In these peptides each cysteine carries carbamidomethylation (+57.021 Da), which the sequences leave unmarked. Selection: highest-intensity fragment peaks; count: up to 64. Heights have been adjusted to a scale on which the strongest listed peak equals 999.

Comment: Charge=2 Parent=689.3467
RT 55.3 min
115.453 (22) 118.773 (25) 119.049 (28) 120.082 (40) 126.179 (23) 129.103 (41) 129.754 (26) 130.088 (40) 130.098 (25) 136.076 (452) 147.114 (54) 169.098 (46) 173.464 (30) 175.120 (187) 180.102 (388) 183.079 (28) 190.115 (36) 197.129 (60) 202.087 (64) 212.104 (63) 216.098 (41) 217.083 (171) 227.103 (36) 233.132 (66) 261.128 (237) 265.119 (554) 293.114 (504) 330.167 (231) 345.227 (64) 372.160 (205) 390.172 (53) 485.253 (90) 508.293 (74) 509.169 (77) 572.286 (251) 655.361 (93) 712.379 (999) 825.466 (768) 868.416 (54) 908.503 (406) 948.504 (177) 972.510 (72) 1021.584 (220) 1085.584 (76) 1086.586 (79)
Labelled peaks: Imm-F (120.082) | Imm-Y (136.076) | y1 (175.120) | internal LM(ox)-28 (233.132) | internal LM(ox) (261.128) | a2 (265.119) | b2 (293.114) | y3 (345.227) | internal ELM(ox)-18 (372.160) | internal ELM(ox) (390.172) | y4 (508.293) | y5 (655.361) | y6 (712.379) | y7 (825.466) | y8-64 (908.503) | y8 (972.510) | y9-64 (1021.584) | y9 (1085.584) | y9 M+1 (1086.586)
Top hit: YELM(ox)LGFYGIR - confident, 99%
Formula: C65H96N14O17S
Precursor error: -0.7 ppm
Bonds covered: 8 of 10
Protein: Opioid growth factor receptor (OGFR, Q9NZT2)
Location: 171-181

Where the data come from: The sample comes from Homo sapiens. Precursors were fragmented using HCD.